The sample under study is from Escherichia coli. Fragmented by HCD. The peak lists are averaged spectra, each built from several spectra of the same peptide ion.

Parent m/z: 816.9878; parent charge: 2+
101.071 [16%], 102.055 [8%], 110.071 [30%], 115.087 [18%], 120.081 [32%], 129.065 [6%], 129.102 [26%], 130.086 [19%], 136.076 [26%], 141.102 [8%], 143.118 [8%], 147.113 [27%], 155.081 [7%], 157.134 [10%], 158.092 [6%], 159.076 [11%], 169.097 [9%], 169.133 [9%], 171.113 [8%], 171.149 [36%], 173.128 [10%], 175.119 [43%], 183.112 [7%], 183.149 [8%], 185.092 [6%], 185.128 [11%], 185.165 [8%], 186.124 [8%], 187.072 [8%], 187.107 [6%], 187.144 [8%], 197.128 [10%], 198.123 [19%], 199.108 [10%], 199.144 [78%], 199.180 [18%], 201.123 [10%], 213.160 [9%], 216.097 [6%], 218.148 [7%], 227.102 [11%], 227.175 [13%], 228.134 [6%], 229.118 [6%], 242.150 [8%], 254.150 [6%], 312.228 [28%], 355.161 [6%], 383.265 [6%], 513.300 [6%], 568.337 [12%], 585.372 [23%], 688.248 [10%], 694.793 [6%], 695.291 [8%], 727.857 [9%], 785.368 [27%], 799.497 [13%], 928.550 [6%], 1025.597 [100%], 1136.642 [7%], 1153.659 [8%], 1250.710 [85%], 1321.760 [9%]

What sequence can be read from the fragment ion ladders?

Given a precursor m/z of 816.9878 and a charge of 2+, the neutral mass equals 1631.961 Da.

The y ions, taken from the C-terminus, build up from water plus a proton (19.018):
y1 175.119: +156.101 = R
y? 585.372: +410.253 = an open gap
y? 799.497: +214.125 = possibly L/I + T (order not shown)
y? 928.550: +129.053 = E
y? 1025.597: +97.047 = P
y? 1153.659: +128.062 = Q
y? 1250.710: +97.051 = P
From the end of the y ladder to the whole peptide (MH+): 382.26 = an open gap

b ions: N-terminus first, starting mass one proton (1.007):
b2 199.144: +198.137 = perhaps V + V
b3 312.228: +113.084 = L/I
b4 383.265: +71.037 = A

These singly charged ions give only part of the sequence: [gap 198.137]LAPQPE[gap 214.125][gap 410.253]R. Mass does not tell L from I, so L stands for either.

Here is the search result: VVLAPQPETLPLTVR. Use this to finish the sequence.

198.137 Da is VV, whose residues add up to 198.137.
214.125 Da is TL, whose residues add up to 214.132.
410.253 Da is PLTV, whose residues add up to 410.253.
Its calculated mass is 1631.961 Da, and the precursor gives 1631.961.

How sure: very high, 99%
Explained peaks:
- imm(Q), 101.071
- imm(E), 102.055
- int(AP-CO), 141.102
- int(LA-CO), 157.134
- y1-NH3+, 158.092
- int(AP), 169.097
- a2+, 171.149
- int(TV-CO), 173.128
- y1+, 175.119
- int(TV-H2O), 183.112
- int(LA), 185.128
- int(VL-CO), 185.165
- int(PE-CO), 199.108
- b2+, 199.144
- int(TV), 201.123
- int(VL), 213.160
- int(PE), 227.102
- b3+, 312.228
- int(QPE), 355.161
- b4+, 383.265
- y9++, 513.300
- y5+, 585.372
- y7+, 799.497
- y8+, 928.550
- y9+, 1025.597
- y10+, 1153.659
- y11+, 1250.710